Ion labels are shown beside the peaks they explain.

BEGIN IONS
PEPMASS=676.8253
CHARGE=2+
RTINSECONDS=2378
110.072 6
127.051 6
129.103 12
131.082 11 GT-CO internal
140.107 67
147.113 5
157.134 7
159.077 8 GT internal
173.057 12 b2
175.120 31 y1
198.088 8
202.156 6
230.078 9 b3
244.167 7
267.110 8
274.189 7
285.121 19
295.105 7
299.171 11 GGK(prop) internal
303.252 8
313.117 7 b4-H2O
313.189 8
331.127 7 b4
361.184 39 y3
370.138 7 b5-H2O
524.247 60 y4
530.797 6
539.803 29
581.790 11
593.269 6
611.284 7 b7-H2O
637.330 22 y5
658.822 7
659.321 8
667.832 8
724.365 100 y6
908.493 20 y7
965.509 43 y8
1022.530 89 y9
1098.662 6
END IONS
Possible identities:
* GDGTGGK(prop)SIYGER (0.90)
Mods: propionylation on K7
Chemical formula: C56H89N17O22
Calculated mass: 1351.6368 Da
Mass error: -0.6 ppm
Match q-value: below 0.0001
Organism: Homo sapiens

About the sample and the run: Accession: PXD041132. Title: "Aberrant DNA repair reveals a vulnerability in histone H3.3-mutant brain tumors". The sample material stems from Homo sapiens. Sample details: strain: U2OS; material: cells (histone gel bands from total extract). The digestion used trypsin. Spectra from Q Exactive HF, fragmentation method HCD.